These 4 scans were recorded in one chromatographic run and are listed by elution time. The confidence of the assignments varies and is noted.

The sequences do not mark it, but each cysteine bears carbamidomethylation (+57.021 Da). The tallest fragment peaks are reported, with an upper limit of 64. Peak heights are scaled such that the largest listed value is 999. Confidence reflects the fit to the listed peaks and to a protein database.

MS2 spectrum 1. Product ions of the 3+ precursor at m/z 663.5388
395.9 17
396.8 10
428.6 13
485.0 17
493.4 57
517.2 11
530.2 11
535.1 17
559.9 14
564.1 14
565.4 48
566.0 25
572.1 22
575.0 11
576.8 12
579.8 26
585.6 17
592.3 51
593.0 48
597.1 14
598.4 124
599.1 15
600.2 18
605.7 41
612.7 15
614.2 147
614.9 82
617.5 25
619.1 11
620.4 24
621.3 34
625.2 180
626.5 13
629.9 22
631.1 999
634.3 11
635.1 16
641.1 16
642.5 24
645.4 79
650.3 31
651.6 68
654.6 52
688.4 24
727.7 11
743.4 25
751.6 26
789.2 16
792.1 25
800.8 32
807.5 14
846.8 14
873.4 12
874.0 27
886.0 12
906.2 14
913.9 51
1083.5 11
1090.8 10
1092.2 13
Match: KCDHES(ph)S(ph)PGT(ph)DEDKSG
Conf.: 85%
Alternatives: none in contention
Mass error: +0.0 ppm | Intensity explained: 47% | From protein: Peptidyl-prolyl cis-trans isomerase G (Ppig, A2AR02) | Observed mass: 1987.595 Da
Fragment assignments:
mz,ion
650.3,y6
493.4,y9++
579.8,b9++
913.9,b14++
614.9,y15-H2O+++
621.3,b10-H3PO4++
743.4,b12-H3PO4++
800.8,b13-H3PO4++
631.1,p-H3PO4+++

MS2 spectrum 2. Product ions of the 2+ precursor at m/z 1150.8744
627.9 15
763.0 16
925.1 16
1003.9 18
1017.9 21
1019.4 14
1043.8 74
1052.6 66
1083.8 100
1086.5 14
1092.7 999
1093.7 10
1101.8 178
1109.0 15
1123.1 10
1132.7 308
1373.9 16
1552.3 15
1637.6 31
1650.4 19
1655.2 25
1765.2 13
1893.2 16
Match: EHS(ph)PDS(ph)DTYHS(ph)GDDKNEK
Conf.: 40%
Alternatives: EHS(ph)PDS(ph)DT(ph)YHSGDDKNEK (10%); EHS(ph)PDSDT(ph)YHS(ph)GDDKNEK (5%); EHS(ph)PDS(ph)DTY(ph)HSGDDKNEK (5%)
The doubt is over which residue is modified.
Observed mass: 2299.734 Da
Fragment assignments, assuming the first:
mz,ion
1655.2,y13
1017.9,y16++
1637.6,y13-H2O
627.9,b5-H2O
1765.2,b14-H2O
1101.8,p-H3PO4++

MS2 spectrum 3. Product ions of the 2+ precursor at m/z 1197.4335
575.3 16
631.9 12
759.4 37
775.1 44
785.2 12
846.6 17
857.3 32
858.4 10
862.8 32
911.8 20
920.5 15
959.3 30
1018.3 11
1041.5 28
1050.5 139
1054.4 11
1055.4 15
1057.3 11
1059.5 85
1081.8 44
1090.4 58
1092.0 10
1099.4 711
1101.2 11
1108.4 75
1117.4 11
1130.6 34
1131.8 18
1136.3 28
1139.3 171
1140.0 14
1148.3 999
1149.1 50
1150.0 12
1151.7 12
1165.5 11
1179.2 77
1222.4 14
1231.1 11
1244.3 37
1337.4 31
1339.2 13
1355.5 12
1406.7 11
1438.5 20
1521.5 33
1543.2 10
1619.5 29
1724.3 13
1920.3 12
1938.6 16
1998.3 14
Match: VVCDADDS(ph)DS(ph)DVVS(ph)DKSGKR
Conf.: 65%
Alternatives: VVCDADDS(ph)DS(ph)DVVSDKS(ph)GKR (20%)
The doubt is over which residue is modified.
From protein: Protein IWS1 homolog (Iws1, Q8C1D8) | Observed mass: 2392.852 Da
Fragment assignments, assuming the first:
mz,ion
575.3,y5
857.3,y7
1055.4,y9
1337.4,y11
1619.5,y13
775.1,b7
1438.5,b12
759.4,y7-H3PO4
858.4,y8-H3PO4
1521.5,y13-H3PO4
1099.4,y19-H3PO4++
959.3,b9-H3PO4
1139.3,y19-H2O++ or y19-NH3++
1148.3,p-H3PO4++

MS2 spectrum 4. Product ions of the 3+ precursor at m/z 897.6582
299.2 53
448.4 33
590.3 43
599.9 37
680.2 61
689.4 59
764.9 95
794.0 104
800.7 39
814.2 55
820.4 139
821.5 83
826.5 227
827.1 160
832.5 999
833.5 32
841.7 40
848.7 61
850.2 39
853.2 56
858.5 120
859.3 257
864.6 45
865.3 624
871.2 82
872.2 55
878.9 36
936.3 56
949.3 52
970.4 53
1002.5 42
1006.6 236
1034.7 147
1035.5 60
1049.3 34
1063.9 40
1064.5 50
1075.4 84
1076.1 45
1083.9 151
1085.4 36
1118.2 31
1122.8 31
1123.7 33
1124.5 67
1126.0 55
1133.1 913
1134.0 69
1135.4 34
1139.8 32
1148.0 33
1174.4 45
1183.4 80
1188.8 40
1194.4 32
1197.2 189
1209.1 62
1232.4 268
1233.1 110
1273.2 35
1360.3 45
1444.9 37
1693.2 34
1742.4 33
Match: NLAKPGVTS(ph)TS(ph)DS(ph)EDEDDQEGEK
Conf.: 35%
Alternatives: NLAKPGVT(ph)STS(ph)DS(ph)EDEDDQEGEK (30%); NLAKPGVTS(ph)T(ph)SDS(ph)EDEDDQEGEK (5%); NLAKPGVTST(ph)S(ph)DS(ph)EDEDDQEGEK (5%)
The doubt is over which residue is modified.
Observed mass: 2689.953 Da
Fragment assignments, assuming the first:
mz,ion
590.3,y5
820.4,y7
949.3,y8
1064.5,y9
1360.3,y11
1006.6,y16++
1133.1,y19++
1197.2,y20++
1232.4,y21++
299.2,b3
1049.3,b10
936.3,b16++
1273.2,b22++
689.4,y12-H3PO4++
1075.4,y18-H2O++
1083.9,y19-H3PO4++
1148.0,y20-H3PO4++
1183.4,y21-H3PO4++
827.1,y22-H3PO4+++
599.9,b11-H2O++
1002.5,b18-H3PO4++
865.3,p-H3PO4+++
821.5,y7 isotope

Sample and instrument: Species of origin: Mus musculus. The sample: run type: fraction series; material: testis; extract: phosphopeptides, SCX-IMAC enrichment; fraction: 11. Proteolysis: trypsin. MS instrument: LTQ Orbitrap | fragmentation: CID. Fragment masses are of low resolution, good to about 0.5 m/z.